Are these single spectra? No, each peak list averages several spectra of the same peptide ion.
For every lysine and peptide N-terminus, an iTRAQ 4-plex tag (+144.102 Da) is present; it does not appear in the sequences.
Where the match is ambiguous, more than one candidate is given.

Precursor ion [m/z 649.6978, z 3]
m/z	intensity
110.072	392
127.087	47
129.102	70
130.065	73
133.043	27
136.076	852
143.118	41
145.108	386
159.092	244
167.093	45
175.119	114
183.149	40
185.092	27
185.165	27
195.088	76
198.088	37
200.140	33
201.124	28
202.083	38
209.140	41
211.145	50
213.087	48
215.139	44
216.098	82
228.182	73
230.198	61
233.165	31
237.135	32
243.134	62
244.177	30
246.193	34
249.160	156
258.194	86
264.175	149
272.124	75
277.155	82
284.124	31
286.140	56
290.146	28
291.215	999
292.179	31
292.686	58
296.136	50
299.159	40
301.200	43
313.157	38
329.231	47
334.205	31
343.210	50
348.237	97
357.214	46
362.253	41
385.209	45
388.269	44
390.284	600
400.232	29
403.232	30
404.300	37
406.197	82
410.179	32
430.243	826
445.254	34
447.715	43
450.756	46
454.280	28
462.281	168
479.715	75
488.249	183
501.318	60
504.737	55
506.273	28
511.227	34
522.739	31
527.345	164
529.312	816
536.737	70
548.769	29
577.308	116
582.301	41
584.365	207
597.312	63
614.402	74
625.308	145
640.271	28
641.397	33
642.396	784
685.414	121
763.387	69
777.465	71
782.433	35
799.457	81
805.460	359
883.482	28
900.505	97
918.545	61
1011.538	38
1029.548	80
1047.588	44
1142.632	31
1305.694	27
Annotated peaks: y1 291.215; Y immonium 136.076; b3 430.243; b4 529.312; b5 642.396; y2 390.284; H immonium 110.072; tag ion 145.108; b6 805.460; y4 584.365; y3 527.345; internal-IY-28 249.160; y3^2 264.175; y5 685.414; y7 900.505; b1 258.194; internal-IY 277.155; internal-TN 216.098; internal-YIE 406.197; y6 799.457; y8 1029.548; internal-GH 195.088; internal-GDV 272.124; a5 614.402; a6 777.465; internal-IE 243.134; a1 230.198; b7 918.545; a4 501.318; y4^2 292.686; y5^2 343.210; internal-TGH 296.136; y7^2 450.756; internal-GH-28 167.093; internal-GDVI 385.209; b8 1047.588; internal-IE-28 215.139; internal-HV-28 209.140; y8-18 1011.538; internal-TN-18 198.088; y6-17 782.433; internal-NTGH 410.179; internal-HV 237.135; y5-18^2 334.205; y9 1142.632; y6^2 400.232; y8-18^2 506.273; y7-17 883.482; y10 1305.694
Interpretation: IGDVIYIETNTGHVK
Match probability: 99%
Monoisotopic mass: 1946.0717 Da
Intensity explained: 75%
Bond coverage: 13 of 14
Residues the ladder does not order: G2-D3

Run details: Sample species: Plasmodium falciparum. Fragmentation | HCD.